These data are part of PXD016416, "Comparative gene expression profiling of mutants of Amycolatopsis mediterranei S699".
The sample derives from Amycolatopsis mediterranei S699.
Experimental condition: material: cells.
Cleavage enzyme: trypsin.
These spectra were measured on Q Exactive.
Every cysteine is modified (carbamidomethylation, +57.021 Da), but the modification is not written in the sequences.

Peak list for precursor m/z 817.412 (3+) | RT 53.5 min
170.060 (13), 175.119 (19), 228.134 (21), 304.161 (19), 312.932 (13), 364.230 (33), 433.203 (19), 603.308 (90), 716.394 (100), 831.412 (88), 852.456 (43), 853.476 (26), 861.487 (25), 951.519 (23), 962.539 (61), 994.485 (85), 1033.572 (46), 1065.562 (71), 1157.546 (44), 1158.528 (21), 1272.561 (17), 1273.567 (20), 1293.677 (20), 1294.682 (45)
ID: LIHPYLDVNLDYYDLGIEER
Certainty: 0.99
Other candidates: none found
Mods: none
Molecular formula: C113H168N26O35
Monoisotopic mass: 2449.2165 Da
Explained intensity: 74%
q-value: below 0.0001
Protein: Isocitrate dehydrogenase [NADP] (RAM_04255, A0A9R0U699)
Species: Amycolatopsis mediterranei
Order not fixed by the main ion series: L1-H3, P4-D7, G16-I17
Matched peaks: 175.119 (y1) | 228.134 (internal NL) | 304.161 (y2) | 364.230 (b3) | 433.203 (y3) | 603.308 (y5) | 716.394 (y6) | 831.412 (y7) | 852.456 (b7) | 951.519 (b8) | 994.485 (y8) | 1065.562 (b9) | 1157.546 (y9) | 1272.561 (y10) | 1273.567 (y10 isotope) | 1293.677 (b11)